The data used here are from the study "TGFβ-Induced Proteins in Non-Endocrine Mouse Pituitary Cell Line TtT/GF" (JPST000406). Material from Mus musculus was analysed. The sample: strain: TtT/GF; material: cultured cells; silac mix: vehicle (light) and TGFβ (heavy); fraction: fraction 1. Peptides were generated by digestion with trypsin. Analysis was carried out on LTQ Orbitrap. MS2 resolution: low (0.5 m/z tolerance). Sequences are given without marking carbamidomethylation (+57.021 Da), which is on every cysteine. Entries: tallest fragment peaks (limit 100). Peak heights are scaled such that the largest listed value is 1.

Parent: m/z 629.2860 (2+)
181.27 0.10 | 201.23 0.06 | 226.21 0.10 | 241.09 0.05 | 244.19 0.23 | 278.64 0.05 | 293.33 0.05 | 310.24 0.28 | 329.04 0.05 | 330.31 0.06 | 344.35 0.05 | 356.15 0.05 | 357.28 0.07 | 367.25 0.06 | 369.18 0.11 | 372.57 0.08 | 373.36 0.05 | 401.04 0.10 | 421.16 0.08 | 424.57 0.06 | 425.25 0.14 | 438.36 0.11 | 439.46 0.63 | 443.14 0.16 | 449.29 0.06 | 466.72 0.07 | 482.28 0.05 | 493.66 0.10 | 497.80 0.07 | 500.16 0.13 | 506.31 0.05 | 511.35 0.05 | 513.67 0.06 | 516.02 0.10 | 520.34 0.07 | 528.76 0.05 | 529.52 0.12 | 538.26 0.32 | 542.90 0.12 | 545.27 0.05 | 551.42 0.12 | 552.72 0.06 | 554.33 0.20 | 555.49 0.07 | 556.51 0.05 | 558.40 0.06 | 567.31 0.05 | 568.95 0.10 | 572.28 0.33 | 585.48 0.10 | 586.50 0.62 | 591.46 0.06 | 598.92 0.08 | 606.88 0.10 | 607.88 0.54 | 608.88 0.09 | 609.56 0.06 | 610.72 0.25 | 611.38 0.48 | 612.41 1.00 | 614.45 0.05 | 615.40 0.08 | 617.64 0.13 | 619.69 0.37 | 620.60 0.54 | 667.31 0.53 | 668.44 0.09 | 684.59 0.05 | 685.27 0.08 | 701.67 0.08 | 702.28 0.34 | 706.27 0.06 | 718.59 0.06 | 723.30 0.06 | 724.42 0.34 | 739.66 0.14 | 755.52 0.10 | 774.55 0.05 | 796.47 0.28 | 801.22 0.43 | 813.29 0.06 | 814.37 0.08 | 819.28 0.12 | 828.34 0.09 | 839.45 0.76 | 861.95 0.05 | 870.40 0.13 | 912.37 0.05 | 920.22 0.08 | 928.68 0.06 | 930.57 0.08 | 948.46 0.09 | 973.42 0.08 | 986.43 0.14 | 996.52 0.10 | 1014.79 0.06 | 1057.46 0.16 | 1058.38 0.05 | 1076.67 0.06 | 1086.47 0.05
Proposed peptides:
  EAAFDDAVEER[Label:13C(6)] | 0.99
Precursor mass error: -3.3 ppm; Bond coverage: 8 of 10; Taxon: Mus musculus; Observed mass: 1256.557 Da; Residues the ladder does not order: E1-A2, D6-A7
Peak assignments: 181.27 y1 +R[Label:13C(6)], 310.24 y2 +E, 439.46 y3 +E, 538.26 y4 +V, 724.42 y6 +DA, 839.45 y7 +D, 986.43 y8 +F, 1057.46 y9 +A, 529.52 y9++, 201.23 b2 +EA, 819.28 b8, 948.46 b9 +E, 591.46 y5-H2O, 702.28 b7-H2O, 930.57 b9-H2O, 244.19 a3, 506.31 a5, 620.60 prec-H2O++, 1058.38 y9 isotope